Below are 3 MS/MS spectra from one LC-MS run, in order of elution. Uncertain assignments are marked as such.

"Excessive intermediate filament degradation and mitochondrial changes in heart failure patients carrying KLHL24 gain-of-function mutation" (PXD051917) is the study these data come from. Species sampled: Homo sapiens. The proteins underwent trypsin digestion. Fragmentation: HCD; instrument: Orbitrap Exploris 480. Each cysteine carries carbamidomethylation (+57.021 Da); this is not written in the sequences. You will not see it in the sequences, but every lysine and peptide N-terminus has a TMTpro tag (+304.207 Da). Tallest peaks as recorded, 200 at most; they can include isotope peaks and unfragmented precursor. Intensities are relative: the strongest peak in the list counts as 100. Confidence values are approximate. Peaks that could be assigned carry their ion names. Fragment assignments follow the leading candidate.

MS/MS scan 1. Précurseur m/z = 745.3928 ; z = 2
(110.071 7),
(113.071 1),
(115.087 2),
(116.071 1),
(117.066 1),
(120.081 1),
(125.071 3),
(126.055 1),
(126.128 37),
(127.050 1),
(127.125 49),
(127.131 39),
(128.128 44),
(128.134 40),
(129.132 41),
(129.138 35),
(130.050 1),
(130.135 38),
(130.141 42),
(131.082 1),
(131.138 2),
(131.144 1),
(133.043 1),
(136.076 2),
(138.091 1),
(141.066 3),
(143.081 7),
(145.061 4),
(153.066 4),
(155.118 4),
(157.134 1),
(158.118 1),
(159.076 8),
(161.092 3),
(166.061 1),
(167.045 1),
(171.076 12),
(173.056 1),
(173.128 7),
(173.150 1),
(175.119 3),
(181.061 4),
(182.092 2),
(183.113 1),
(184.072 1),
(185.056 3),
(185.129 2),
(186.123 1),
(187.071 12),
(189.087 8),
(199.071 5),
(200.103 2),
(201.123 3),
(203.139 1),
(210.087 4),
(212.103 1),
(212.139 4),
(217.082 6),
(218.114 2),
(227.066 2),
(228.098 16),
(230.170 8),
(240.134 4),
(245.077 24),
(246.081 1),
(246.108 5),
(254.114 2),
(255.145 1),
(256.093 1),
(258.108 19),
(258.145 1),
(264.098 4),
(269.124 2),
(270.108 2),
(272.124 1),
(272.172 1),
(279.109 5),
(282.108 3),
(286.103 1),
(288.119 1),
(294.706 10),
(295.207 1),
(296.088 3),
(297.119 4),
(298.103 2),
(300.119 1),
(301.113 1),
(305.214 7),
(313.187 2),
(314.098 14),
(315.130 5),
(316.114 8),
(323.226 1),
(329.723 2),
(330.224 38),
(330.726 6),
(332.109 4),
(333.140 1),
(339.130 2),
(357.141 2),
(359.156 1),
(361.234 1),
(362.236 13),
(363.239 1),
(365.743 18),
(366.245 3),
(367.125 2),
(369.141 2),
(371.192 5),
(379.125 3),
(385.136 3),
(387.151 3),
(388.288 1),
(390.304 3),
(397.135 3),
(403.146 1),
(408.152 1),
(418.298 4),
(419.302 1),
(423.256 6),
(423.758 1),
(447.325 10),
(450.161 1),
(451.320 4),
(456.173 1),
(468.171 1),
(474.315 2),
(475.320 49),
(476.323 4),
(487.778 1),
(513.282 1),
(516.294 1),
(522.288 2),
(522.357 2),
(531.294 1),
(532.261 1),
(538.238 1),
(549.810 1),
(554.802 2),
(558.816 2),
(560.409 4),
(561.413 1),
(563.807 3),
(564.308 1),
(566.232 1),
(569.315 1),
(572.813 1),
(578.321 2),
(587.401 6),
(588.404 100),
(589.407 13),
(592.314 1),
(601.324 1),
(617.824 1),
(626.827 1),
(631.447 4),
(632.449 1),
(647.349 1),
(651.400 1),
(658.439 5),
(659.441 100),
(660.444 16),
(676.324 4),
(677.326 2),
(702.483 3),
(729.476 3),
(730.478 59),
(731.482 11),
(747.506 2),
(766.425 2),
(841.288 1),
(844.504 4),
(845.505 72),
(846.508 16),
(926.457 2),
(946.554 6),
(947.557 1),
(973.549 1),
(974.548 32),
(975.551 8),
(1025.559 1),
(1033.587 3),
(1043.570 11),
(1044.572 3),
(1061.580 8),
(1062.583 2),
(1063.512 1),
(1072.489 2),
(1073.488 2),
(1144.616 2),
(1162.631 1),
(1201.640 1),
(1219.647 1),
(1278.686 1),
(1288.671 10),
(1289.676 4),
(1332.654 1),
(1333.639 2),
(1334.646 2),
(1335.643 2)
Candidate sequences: no peptide assigned

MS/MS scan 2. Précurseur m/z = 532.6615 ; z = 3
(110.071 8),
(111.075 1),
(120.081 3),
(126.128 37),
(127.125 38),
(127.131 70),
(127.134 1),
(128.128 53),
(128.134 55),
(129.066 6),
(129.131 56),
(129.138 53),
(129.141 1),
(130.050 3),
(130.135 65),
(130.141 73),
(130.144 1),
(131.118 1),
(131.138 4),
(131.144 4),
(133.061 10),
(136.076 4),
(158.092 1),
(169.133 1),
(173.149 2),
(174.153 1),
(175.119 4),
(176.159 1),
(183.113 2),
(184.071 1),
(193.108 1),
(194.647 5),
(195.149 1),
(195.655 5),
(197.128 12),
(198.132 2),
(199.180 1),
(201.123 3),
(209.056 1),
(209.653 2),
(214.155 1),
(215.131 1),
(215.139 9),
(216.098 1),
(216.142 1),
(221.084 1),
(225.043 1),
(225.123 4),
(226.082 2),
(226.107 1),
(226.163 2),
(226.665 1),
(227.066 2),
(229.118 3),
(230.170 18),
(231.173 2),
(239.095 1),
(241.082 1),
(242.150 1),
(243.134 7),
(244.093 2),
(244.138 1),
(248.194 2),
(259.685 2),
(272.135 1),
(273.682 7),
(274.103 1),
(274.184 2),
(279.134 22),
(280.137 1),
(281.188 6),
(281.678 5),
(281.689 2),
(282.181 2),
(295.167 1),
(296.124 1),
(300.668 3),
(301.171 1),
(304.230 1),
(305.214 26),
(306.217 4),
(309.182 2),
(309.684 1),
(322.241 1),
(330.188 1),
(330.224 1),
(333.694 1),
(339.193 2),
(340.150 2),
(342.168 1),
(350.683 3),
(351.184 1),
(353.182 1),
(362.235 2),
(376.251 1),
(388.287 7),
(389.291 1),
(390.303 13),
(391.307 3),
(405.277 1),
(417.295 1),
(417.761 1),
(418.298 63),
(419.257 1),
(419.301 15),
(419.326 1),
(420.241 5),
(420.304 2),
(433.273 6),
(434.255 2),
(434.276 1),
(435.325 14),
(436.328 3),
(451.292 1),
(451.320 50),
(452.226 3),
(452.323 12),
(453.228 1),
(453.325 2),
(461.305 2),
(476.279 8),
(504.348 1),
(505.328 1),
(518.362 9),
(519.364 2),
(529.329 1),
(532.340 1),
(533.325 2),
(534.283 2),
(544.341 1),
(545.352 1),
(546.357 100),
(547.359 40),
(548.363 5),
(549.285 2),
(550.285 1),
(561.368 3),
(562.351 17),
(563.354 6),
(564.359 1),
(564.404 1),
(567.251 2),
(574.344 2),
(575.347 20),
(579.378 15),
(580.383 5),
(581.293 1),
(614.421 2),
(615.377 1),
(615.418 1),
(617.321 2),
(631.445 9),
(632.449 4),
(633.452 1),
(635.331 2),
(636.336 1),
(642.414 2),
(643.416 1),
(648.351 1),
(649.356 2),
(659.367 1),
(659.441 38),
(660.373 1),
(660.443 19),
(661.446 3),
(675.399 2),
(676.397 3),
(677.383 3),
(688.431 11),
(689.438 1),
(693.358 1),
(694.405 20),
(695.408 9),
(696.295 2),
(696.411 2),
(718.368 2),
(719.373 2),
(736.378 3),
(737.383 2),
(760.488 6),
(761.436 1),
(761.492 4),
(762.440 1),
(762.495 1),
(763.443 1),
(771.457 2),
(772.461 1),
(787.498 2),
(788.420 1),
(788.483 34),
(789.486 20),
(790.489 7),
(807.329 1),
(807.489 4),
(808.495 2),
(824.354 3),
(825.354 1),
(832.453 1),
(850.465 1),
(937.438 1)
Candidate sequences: none found

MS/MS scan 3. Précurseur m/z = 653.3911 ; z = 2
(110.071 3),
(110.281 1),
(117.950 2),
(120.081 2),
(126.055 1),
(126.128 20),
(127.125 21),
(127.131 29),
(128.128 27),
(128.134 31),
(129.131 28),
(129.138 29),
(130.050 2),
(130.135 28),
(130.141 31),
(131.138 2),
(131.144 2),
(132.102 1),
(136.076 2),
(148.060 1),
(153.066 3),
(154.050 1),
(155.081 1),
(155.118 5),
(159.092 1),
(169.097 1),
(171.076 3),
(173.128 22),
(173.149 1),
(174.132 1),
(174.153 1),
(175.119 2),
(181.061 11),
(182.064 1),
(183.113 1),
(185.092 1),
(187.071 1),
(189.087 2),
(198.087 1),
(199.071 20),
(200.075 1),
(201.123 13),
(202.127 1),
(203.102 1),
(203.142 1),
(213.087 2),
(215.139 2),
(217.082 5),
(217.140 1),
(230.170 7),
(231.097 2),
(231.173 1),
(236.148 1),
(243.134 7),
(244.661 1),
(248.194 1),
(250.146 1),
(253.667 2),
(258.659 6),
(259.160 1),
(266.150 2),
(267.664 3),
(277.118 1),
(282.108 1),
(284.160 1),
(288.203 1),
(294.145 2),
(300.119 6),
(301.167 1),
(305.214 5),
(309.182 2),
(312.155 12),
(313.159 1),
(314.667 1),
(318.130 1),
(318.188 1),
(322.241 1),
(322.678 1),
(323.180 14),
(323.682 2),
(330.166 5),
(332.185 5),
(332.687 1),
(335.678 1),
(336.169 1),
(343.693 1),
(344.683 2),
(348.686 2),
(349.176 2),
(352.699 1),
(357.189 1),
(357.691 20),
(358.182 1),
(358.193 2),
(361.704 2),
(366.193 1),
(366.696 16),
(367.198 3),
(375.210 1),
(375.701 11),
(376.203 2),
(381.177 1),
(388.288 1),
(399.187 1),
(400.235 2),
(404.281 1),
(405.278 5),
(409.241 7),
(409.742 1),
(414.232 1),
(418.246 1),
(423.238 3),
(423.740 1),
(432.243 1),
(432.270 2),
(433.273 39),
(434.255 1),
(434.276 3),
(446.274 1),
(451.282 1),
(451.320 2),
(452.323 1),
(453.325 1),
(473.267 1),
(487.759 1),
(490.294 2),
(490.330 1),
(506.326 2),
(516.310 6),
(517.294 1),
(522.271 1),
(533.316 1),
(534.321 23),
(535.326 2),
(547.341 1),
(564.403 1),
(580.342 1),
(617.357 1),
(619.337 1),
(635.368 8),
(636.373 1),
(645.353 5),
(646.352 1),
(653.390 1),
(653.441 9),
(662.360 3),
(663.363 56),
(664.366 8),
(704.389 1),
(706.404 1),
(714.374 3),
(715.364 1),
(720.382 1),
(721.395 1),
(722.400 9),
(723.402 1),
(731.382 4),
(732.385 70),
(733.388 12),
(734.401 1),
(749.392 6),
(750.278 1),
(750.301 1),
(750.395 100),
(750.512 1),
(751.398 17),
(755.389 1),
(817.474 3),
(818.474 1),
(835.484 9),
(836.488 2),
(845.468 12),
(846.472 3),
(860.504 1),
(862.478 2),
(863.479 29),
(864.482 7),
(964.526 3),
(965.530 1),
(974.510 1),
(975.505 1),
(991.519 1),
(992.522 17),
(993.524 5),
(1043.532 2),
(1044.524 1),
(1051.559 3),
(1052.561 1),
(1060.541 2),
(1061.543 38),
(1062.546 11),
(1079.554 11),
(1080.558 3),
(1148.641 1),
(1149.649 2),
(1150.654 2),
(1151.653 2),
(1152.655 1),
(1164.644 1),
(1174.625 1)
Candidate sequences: unknown